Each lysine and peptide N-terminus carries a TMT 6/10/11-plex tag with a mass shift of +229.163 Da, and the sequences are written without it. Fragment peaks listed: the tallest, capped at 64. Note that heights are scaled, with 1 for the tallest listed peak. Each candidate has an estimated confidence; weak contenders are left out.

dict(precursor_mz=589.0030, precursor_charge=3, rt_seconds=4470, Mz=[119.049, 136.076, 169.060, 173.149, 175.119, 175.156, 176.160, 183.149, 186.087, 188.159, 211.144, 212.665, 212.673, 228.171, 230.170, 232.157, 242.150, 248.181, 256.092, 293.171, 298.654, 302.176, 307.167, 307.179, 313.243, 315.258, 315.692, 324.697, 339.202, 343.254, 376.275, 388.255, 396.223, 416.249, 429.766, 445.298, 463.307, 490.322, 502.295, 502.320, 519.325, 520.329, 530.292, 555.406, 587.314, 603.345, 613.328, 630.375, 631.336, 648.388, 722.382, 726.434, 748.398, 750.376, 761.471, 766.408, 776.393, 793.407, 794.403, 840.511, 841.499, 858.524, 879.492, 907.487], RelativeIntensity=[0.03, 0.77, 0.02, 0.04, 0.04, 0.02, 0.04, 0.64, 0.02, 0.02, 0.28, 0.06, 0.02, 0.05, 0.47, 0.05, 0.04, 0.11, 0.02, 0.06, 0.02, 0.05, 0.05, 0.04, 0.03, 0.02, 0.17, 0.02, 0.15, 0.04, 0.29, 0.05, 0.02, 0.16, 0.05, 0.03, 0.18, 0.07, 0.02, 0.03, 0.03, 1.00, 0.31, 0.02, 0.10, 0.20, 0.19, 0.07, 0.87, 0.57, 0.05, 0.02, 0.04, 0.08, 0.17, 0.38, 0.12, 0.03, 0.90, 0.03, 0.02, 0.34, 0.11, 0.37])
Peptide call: WNTYIPLQGSK
Estimated confidence: almost certain, 99%
Formula: C77[13C]8H131N17[15N]2O21 | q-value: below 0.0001 | Source protein: Starch-binding domain-containing protein 1 (STBD1, A0A9L0RI06) | Protein's organism: Equus caballus | Precursor neutral mass: 1763.987 Da | Residues whose order the peaks leave open: none
Labelled peaks: y3 (520.329); b4 (794.403); b3 (631.336); Imm-Y (136.076); int IP-CO (183.149); y4 (648.388); cleaved tag (230.170); a4 (766.408); b5 (907.487); y6 (858.524); b2 (530.292); y1 (376.275); int IP (211.144); a3 (603.345); b3-H2O (613.328); y2 (463.307); y4-H2O(2+) (315.692); y5 (761.471); b1 (416.249); int PLQ (339.202); b4-H2O (776.393); a5 (879.492); y4-H2O (630.375); y2(2+) (232.157); y6(2+) (429.766); a1 (388.255); int LQ (242.150); y6-H2O (840.511); y2-H2O (445.298); y3-H2O (502.320); y6-NH3 (841.499); y4(2+) (324.697); int PLQG (396.223); int QG (186.087); a2 (502.295)

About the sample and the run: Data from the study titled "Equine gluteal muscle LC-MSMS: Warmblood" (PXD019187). This one is from Equus caballus. Sample details: strain: Warmblood; material: gluteus medius muscle; mixed groups: myofibrillar myopathy and control horses in one TMT10 set; extract: RIPA buffer protein extract, tryptic peptides. Protein cleavage by trypsin. Data were collected on Q Exactive HF.